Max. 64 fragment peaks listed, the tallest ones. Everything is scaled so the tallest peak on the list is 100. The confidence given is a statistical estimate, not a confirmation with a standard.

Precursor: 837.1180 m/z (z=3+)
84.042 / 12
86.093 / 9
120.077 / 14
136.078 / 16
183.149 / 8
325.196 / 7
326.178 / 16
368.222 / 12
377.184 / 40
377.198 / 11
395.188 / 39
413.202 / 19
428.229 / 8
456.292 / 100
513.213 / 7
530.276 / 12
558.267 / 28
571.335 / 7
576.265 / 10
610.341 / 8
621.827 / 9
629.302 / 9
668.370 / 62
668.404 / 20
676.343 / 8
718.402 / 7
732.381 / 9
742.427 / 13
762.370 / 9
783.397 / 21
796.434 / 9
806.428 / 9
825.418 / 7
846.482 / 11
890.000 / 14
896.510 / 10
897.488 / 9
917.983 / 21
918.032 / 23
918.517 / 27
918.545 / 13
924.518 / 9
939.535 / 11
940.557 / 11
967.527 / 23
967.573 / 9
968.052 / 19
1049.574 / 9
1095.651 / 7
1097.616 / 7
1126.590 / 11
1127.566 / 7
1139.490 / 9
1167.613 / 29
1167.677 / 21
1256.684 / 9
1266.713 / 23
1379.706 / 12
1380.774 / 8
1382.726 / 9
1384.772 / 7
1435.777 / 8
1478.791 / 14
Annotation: {"y6-17^2": 326.178, "b4-18": 395.188, "b4": 413.202, "y4": 456.292, "b5": 576.265, "y6": 668.370, "y7": 783.397, "y14^2": 796.434, "y18^2": 967.527, "y13": 1435.777}
Possible sequences: {"[Gln->pyro-Glu]-QLTSYVGSVRPLVTELDPDAPIR": "90%"}
Mods: cyclisation to pyroglutamate on the N-terminus | Theoretical neutral mass: 2508.3224 Da | Cleavages seen: 7 of 22 | Organism: Homo sapiens | Neutral mass: 2508.332 Da

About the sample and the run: Species of origin: Homo sapiens. The sample: material: induced pluripotent stem cells; strain: 32R1-P32. Proteolysis was carried out with trypsin. Acquired on TripleTOF 5600.